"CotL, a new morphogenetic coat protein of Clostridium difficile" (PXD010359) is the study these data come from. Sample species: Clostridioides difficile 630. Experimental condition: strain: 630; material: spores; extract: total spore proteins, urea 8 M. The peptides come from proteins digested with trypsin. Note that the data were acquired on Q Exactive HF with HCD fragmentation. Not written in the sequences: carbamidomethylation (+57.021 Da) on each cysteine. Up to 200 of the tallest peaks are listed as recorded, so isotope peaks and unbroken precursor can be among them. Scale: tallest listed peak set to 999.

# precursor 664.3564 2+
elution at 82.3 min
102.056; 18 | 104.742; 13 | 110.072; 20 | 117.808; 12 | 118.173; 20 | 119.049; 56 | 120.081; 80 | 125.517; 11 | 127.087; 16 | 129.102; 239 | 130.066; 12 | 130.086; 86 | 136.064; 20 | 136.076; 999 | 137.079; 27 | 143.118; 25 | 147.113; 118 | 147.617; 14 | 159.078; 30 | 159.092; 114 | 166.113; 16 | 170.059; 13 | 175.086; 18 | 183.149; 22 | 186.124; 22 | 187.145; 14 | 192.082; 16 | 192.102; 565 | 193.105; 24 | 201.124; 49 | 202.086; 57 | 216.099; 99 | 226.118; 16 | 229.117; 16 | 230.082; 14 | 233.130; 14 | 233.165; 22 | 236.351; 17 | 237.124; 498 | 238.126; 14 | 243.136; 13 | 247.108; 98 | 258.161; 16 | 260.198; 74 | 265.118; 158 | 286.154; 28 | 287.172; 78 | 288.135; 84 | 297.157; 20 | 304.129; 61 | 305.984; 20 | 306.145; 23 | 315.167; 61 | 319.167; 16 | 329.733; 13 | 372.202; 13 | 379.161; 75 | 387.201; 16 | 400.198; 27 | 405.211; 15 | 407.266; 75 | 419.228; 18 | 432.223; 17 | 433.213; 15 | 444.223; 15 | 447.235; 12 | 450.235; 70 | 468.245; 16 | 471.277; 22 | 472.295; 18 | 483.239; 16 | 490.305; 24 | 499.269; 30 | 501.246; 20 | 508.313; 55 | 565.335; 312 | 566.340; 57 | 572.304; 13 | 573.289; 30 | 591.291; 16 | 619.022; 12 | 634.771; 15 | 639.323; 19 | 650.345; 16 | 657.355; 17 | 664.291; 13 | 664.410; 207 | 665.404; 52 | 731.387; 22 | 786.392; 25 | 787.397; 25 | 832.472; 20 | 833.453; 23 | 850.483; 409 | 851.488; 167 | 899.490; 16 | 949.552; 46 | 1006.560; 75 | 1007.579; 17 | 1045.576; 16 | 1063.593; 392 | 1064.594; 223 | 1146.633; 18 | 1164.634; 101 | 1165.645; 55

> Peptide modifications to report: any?
No modification to report.

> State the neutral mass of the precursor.
With 1.00728 as the proton mass, (m/z − 1.00728) × 2 = 1326.698 Da.

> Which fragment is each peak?
imm F	120.081
y1-H2O	129.102
y1-NH3	130.086
imm Y	136.076
imm Y 13C	137.079
y1	147.113
internal TG	159.078
imm W	159.092
internal TGG	216.099
a2	237.124
a2 13C	238.126
b2-H2O	247.108
internal VW-CO	258.161
y2	260.198
b2	265.118
internal VW	286.154
internal GTF-H2O	288.135
b3-H2O	304.129
internal GTF	306.145
internal TGGV	315.167
b4	379.161
internal GGVW	400.198
internal VGTF	405.211
y3	407.266
internal GTFI	419.228
internal WVGT	444.223
y4-H2O	490.305
y4	508.313
y5	565.335
y5 13C	566.340
y7-H2O	832.472
y7-NH3	833.453
y7	850.483
y7 13C	851.488
y8	949.552
y10-H2O	1045.576
y10	1063.593
y10 13C	1064.594
y11-H2O	1146.633
y11	1164.634
y11 13C	1165.645

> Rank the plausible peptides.
YTGGVWVGTFIK (confidence 99%)

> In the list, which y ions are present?
y1, y2, y3, y4, y5, y7, y8, y10 and y11.